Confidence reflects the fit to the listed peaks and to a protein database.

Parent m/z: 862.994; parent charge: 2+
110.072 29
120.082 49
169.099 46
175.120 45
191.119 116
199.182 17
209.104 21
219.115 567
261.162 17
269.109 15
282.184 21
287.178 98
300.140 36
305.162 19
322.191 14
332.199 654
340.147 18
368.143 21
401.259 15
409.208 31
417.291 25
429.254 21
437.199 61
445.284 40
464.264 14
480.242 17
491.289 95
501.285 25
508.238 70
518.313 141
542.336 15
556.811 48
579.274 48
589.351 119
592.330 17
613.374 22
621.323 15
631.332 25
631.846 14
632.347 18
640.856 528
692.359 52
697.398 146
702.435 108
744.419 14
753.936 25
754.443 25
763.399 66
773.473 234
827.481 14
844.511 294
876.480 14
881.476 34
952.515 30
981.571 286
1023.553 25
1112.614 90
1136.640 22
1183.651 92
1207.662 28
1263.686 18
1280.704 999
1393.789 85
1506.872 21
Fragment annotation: y1 +R 175.120; y2 +F 322.191; y4 +PV 518.313; y5 +A 589.351; y6 +L 702.435; y7 +A 773.473; y8 +A 844.511; y9 +H 981.571; y9^2+ 491.289; y10 +M 1112.614; y10^2+ 556.811; y11 +A 1183.651; y11^2+ 592.330; y12 +P 1280.704; y12^2+ 640.856; y13 +L 1393.789; y13^2+ 697.398; y14 +I 1506.872; y14^2+ 753.936; y15^2+ +F 827.481; b2 +AF 219.115; b3 +I 332.199; b4 +L 445.284; b5 +P 542.336; b6 +A 613.374; b7 +M 744.419; b8 +H 881.476; b9 +A 952.515; b10 +A 1023.553; b11 +L 1136.640; y2-17 305.162; y4-17 501.285; y12-17 1263.686; y12-17^2+ 632.347; a2 191.119; a4 417.291; internal-PA 169.099; internal-HA 209.104; internal-FI 261.162; internal-MH 269.109; internal-LPA 282.184; internal-PAM 300.140; internal-AMH 340.147; internal-PAMH 437.199; internal-PAMHA 508.238; internal-PAMHAA 579.274; immonium H 110.072; immonium F 120.082; y14^2+ isotope 754.443
Peptide matches:
  AFILPAMHAALAPVFR 0.99
Modifications: none; Molecular formula: C83H129N21O17S; From protein: Galactoside alpha-(1,2)-fucosyltransferase 1 (FUT1, P19526); Residues: 110-125; Order not fixed by the main ion series: P13-V14

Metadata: The sample is from Homo sapiens. Digestion of the proteins employed trypsin. Fragment ions were generated by HCD.